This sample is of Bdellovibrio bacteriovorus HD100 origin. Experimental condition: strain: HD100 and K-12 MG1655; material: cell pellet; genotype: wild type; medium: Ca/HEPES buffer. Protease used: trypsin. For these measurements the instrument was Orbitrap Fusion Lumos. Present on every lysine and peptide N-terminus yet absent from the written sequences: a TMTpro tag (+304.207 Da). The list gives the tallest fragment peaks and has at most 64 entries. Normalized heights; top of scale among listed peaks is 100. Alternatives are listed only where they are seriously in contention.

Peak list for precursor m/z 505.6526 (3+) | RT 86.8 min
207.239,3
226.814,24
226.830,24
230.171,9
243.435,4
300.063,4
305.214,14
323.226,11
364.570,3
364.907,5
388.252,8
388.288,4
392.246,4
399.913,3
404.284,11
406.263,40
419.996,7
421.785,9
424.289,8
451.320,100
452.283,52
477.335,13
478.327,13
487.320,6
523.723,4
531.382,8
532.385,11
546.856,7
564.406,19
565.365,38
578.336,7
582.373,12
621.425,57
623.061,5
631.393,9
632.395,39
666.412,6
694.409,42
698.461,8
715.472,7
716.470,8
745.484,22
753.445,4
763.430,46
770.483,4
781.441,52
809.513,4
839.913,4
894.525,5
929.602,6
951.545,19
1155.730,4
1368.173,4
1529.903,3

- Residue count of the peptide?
  8 residues long.

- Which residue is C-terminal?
  K, lysine.

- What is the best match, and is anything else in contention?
  FLESLGIK [99%]

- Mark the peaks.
  cleaved tag 305.214
a1 424.289
y1 451.320
b1 452.283
y2 564.406
b2 565.365
y3 621.425
a3 666.412
b3 694.409
a4 753.445
b4-H2O 763.430
b4 781.441
b5 894.525
b6 951.545

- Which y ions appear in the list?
  y1, y2 and y3.

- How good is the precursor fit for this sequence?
  Error -0.4 ppm vs. calculated m/z 505.6528.